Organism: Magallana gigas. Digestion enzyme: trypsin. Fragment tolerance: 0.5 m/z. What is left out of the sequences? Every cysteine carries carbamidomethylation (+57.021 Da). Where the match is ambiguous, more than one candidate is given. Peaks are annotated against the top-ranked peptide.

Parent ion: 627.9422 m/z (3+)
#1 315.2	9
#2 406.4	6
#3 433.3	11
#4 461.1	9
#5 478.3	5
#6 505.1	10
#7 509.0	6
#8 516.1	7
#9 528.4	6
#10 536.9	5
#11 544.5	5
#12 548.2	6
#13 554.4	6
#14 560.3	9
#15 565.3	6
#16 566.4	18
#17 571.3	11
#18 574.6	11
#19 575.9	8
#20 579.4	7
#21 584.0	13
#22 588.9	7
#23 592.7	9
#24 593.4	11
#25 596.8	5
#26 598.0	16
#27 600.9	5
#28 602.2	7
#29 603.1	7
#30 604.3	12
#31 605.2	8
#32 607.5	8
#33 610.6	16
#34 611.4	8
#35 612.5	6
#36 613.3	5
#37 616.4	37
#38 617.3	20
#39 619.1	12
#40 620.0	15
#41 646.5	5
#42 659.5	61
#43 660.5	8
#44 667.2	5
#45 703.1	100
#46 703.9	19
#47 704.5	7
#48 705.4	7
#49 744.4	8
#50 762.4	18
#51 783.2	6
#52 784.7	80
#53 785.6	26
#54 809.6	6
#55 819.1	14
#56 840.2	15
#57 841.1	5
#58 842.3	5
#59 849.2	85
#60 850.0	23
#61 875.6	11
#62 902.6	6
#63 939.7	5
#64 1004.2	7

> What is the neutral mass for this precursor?
The calculation (m/z − 1.00728) × 3 returns 1880.805 Da.

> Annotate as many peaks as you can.
y5+	560.3
y9++	509.0
y11++ +WD	659.5
y12++ +S	703.1
y13++ +Y	784.7
y14++ +E	849.2
y15+++ +N	604.3
b3+ +ANE	315.2
b4+ +Y	478.3
b5+ +S	565.3
b4-NH3+	461.1
b5-NH3+	548.2
y10++ or y14+++	566.4

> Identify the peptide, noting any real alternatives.
ANEYSWDDHGFSIANR
Estimated confidence: 98%

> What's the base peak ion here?
The m/z 703.1 peak is y12++, meaning the last 12 residues (SWDDHGFSIANR), charge 2+.

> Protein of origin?
DH domain-containing protein (A0A8W8J6U7), residues 688 to 703 (shared; other genes: 6).

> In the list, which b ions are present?
b3, b4 and b5.

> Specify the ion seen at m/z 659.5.
The signal at m/z 659.5 corresponds to y11++, namely the last 11 residues (WDDHGFSIANR), charge 2+.